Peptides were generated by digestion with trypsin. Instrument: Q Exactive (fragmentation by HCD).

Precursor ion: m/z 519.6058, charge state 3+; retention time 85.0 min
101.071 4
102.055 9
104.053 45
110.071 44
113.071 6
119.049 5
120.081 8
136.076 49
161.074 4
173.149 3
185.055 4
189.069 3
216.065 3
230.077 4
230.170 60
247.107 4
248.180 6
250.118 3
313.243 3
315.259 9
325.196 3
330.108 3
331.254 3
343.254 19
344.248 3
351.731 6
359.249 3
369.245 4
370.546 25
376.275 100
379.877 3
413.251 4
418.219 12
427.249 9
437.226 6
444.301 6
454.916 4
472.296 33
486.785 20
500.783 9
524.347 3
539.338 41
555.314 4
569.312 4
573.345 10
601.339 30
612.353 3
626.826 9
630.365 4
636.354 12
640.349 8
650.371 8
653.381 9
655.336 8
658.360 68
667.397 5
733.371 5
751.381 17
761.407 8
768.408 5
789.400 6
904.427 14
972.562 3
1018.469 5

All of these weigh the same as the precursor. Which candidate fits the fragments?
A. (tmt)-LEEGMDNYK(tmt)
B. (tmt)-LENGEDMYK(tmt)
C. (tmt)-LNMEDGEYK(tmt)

Candidate A. The number of matched b and y ions is 11 for A, 5 for B and 4 for C.

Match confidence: 99%
Assignments: {"376.275": "y1", "539.338": "y2", "653.381": "y3", "768.408": "y4", "343.254": "b1", "472.296": "b2", "601.339": "b3", "658.360": "b4", "789.400": "b5", "904.427": "b6", "1018.469": "b7", "359.249": "y1-NH3", "636.354": "y3-NH3", "751.381": "y4-NH3", "640.349": "b4-H2O", "315.259": "a1", "444.301": "a2", "573.345": "a3", "630.365": "a4", "761.407": "a5", "161.074": "int. GM-CO", "189.069": "int. GM", "230.077": "int. DN", "102.055": "imm(E)", "104.053": "imm(M)", "136.076": "imm(Y)", "230.170": "cleaved tag"}